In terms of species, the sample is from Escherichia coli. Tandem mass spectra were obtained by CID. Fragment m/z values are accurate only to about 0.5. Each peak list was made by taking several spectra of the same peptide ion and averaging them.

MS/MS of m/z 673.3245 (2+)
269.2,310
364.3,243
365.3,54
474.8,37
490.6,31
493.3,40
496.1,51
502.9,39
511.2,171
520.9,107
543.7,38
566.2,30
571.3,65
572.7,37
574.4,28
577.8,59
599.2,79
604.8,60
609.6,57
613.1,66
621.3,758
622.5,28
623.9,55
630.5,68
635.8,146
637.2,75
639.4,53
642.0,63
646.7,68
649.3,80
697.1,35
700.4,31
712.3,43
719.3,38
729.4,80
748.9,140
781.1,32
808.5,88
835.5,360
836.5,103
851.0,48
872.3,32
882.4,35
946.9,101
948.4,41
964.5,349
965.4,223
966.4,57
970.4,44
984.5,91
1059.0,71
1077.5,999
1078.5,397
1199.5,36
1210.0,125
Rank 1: HMLESIDSASQK, probability 0.99
Calculated mass: 1344.6344 Da | Cleavages seen: 6 of 11 | Species: Escherichia coli
Labelled peaks: 269.2 = b2; 364.3 = b3-H2O; 365.3 = b3-H2O 13C; 493.3 = b4-H2O; 511.2 = b4; 604.8 = y11 2+; 808.5 = b7-H2O; 835.5 = y8; 836.5 = y8 13C; 964.5 = y9; 965.4 = y9 13C; 984.5 = b9; 1077.5 = y10; 1078.5 = y10 13C; 1199.5 = b11